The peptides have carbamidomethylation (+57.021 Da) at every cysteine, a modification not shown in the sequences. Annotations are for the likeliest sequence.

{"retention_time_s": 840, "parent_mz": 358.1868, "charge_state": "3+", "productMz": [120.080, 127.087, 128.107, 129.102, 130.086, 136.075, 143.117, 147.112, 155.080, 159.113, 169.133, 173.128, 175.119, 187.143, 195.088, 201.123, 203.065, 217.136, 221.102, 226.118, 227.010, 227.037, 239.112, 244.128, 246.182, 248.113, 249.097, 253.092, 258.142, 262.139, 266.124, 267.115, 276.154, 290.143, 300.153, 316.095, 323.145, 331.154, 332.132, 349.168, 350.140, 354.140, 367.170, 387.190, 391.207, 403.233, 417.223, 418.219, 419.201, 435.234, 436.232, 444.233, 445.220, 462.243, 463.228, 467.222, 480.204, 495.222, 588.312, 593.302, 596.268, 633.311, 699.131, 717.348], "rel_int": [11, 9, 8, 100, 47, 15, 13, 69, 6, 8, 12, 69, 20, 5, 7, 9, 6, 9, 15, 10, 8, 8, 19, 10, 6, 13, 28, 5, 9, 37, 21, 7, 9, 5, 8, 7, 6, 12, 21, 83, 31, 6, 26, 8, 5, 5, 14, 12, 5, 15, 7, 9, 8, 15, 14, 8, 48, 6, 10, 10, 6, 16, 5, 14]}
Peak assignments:
- y1-H2O+, 129.102
- y1-NH3+, 130.086
- y1+, 147.112
- internal SD, 203.065
- internal HT-H2O, 221.102
- internal HT, 239.112
- y2-H2O+, 244.128
- b2-H2O+, 248.113
- b2-NH3+, 249.097
- y2+, 262.139
- b2+, 266.124
- y3+, 349.168
- b3-NH3+, 350.140
- b3+, 367.170
- b4-H2O+, 462.243
- b4-NH3+, 463.228
- y4+, 480.204
- y5+, 593.302
First choice: QHTILMSDK, confident
Calculated monoisotopic mass: 1071.5383 Da | Explained intensity: 55% | Bond coverage: 7 of 8 | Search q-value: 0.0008 | Source protein: Microtubule-actin cross-linking factor 1, isoforms 1/2/3/4/5 (MACF1, Q9UPN3) | Protein positions: 332-340 | Organism: Homo sapiens | Precursor neutral mass: 1071.539 Da | Residues the ladder does not order: Q1-H2

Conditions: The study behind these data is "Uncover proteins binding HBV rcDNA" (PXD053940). Species sampled: Homo sapiens. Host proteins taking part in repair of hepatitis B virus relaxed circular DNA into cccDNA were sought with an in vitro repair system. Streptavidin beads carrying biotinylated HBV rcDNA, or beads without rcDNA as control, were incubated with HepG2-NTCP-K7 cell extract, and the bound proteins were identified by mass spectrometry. Sample details: strain: HepG2-NTCP-K7; material: cell extract; time: 5 min; extract: streptavidin bead pull-down, urea elution. The proteins were cleaved with trypsin. Note that the data were acquired on Orbitrap Exploris 480 with HCD fragmentation.